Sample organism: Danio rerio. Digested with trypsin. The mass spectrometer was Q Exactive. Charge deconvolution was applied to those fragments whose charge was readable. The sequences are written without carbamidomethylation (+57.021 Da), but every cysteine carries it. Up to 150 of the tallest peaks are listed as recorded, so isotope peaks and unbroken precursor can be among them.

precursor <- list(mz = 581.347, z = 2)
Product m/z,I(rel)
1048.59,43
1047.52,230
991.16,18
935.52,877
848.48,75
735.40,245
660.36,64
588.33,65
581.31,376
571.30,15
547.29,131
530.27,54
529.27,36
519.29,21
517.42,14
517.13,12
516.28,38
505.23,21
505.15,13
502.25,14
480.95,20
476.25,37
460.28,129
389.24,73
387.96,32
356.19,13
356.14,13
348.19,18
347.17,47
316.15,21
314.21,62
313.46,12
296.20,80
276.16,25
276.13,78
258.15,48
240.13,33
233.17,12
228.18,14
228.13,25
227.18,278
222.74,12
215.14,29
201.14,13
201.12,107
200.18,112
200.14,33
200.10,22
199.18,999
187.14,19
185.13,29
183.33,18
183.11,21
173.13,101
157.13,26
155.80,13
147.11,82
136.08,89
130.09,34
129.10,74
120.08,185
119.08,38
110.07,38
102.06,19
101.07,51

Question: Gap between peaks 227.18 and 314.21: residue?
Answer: For a gap of 87.03, the match is serine (S), with residue mass 87.03.

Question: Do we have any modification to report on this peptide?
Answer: No, there is none to report.

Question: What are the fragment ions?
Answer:
147.11 y1
276.16 y2
389.24 y3
460.28 y4
588.33 y5
735.40 y6
848.48 y7
935.52 y8
1048.59 y9
227.18 b2
314.21 b3
129.10 y1-H2O
130.09 y1-NH3
258.15 y2-H2O
571.30 y5-NH3
296.20 b3-H2O
199.18 a2
157.13 internal AI-CO
173.13 internal IS-CO
183.11 internal IS-H2O
185.13 internal AI
200.10 internal QA
201.12 internal IS
347.17 internal FQA
348.19 internal SLF
476.25 internal SLFQ
101.07 Imm-Q
102.06 Imm-E
120.08 Imm-F
200.18 a2 iso1
228.18 b2 iso1

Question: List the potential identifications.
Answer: IISLFQAIEK [99%]

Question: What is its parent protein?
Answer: Desmoplakin-A (dspa, A0A8M2BID5), residues 1544 to 1553.

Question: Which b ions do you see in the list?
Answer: b2 and b3.